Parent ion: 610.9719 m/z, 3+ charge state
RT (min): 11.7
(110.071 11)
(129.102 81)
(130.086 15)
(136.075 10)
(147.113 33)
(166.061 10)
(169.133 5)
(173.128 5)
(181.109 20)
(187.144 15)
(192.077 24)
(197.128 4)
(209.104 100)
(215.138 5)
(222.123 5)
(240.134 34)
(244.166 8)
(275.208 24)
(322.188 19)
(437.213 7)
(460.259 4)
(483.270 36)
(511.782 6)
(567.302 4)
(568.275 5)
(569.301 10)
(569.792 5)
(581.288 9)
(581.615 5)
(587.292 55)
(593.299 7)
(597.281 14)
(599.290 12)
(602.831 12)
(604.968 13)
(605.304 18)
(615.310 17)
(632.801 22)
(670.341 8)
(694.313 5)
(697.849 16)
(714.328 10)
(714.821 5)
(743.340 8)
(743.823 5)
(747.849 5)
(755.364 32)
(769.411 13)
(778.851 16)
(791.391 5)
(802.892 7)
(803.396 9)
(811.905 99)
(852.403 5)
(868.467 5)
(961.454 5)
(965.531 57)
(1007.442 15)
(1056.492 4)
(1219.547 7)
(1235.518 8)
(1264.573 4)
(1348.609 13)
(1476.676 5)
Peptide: AHLDQEDRDLAYEKK, probability 0.99
Modified residues: none | Molecular formula: C78H123N23O28 | Monoisotopic mass: 1829.8908 Da | Bond coverage: 11 of 14 | Protein match: DUF2797 domain-containing protein (Celly_1933, F0RD55) | Position in protein: 85-99 | Neutral mass: 1829.894 Da | Order not shown by the fragments: Q5-E6, R8-L10
Annotation: 110.07 [imm. H]; 129.10 [y1-H2O]; 130.09 [y1-NH3]; 136.08 [imm. Y]; 147.11 [y1]; 181.11 [a2]; 209.10 [b2]; 275.21 [y2]; 322.19 [b3]; 437.21 [b4]; 511.78 [y8(2+)]; 569.30 [y9(2+)]; 587.29 [y14(3+)]; 597.28 [b10(2+)]; 604.97 [precursor-H2O(3+)]; 605.30 [precursor-H2O(3+)+i]; 632.80 [b11(2+)]; 694.31 [b6]; 697.85 [y11(2+)]; 714.33 [b12(2+)]; 755.36 [y12(2+)]; 778.85 [b13(2+)]; 802.89 [y13-H2O(2+)]; 803.40 [y13-NH3(2+)]; 811.91 [y13(2+)]

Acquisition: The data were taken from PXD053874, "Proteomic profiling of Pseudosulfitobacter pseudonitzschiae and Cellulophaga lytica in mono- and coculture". Organisms in this study: Cellulophaga lytica and Pseudosulfitobacter pseudonitzschiae. Sample details: material: cells from agar colonies; medium: RMAR agar (1.2% agar). The proteins were cleaved with trypsin. Acquired on Orbitrap Exploris 480 with HCD.